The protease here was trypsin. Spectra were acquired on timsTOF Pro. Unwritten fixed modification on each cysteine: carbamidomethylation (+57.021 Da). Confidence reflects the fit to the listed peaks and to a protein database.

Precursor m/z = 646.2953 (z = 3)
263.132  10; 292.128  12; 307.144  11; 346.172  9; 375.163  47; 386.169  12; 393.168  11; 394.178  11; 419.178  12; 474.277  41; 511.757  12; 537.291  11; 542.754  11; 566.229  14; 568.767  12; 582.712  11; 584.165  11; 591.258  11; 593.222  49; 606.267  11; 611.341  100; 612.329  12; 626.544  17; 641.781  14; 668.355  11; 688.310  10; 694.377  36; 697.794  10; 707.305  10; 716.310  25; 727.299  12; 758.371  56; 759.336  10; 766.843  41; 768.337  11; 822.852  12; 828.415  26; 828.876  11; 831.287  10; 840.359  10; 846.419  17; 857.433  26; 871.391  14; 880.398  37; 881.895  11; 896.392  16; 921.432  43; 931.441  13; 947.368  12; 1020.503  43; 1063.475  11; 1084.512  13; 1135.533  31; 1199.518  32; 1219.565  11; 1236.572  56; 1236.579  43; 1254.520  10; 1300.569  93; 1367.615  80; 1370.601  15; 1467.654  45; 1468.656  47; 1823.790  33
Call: ISGFTMTDYYM[+15.9949]HWIR (near certain, 99%)
Modified residues: oxidation on M11
Molecular formula: C89H125N21O24S2
Calculated mass: 1935.8648 Da
Explained intensity: 56%
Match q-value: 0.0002
Residues whose order the peaks leave open: S2-G3, W13-I14
Annotation: SGF internal at 292.128, y_3 at 474.277, y_7(2+) at 542.754, y_8-H2O(2+) at 591.258, y_4 at 611.341, y_9-H2O(2+) at 641.781, y_5-CH4SO at 694.377, y_10-H2O(2+) at 707.305, y_10(2+) at 716.310, y_5 at 758.371, y_11(2+) at 766.843, y_12(2+) at 840.359, b_14(2+) at 881.895, y_6 at 921.432, y_7-CH4SO at 1020.503, y_7 at 1084.512, y_8-CH4SO at 1135.533, y_8 at 1199.518, y_9-CH4SO at 1236.572, y_9 at 1300.569, y_10-CH4SO at 1367.615, y_11-CH4SO at 1468.656, y_14 at 1823.790